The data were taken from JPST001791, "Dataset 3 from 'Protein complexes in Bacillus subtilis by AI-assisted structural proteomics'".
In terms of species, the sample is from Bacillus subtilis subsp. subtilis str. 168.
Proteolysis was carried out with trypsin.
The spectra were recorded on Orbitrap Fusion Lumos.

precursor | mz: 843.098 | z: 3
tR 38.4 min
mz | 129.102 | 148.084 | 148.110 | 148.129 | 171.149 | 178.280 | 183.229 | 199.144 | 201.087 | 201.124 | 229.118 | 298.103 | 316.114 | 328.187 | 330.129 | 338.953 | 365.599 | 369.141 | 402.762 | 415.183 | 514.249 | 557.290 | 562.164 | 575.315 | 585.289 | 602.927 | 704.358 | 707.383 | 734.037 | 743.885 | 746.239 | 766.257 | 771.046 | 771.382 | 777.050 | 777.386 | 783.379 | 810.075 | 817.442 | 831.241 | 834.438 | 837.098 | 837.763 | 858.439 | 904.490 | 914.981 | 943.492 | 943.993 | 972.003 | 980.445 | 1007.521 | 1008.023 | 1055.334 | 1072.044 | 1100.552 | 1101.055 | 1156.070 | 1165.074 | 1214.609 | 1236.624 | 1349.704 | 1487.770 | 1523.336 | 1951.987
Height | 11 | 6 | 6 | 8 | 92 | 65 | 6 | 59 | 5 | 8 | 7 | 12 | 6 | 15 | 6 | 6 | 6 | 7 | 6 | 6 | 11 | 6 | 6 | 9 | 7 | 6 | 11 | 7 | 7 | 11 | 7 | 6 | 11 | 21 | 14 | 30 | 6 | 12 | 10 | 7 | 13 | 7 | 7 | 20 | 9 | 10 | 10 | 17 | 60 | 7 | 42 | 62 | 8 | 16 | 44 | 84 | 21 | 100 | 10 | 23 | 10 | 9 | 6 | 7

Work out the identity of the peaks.
- 129.102: y1-H2O+
- 171.149: a2+
- 199.144: b2+
- 201.087: int. EA
- 201.124: int. VE-CO
- 229.118: int. VE
- 298.103: int. EGE-H2O
- 316.114: int. EGE
- 328.187: b3+
- 415.183: int. VEGE
- 514.249: b5+
- 557.290: a6+
- 575.315: y5+
- 585.289: b6+
- 704.358: y6+
- 734.037: y21+++
- 743.885: y13++
- 777.050: y22+++
- 777.386: y22+++ isotope
- 783.379: b16-NH3++
- 810.075: y23+++
- 817.442: y7+
- 837.098: precursor-H2O+++
- 858.439: y15++
- 914.981: y16++
- 943.492: y17++
- 943.993: y17++ isotope
- 972.003: y18++
- 1007.521: y19++
- 1008.023: y19++ isotope
- 1072.044: y20++
- 1100.552: y21++
- 1101.055: y21++ isotope
- 1156.070: y22-H2O++
- 1165.074: y22++
- 1214.609: y23++
- 1236.624: y11+
- 1349.704: y12+

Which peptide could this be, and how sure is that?
1. VVEGEAGGITQHIGAYQIEENGKK [high]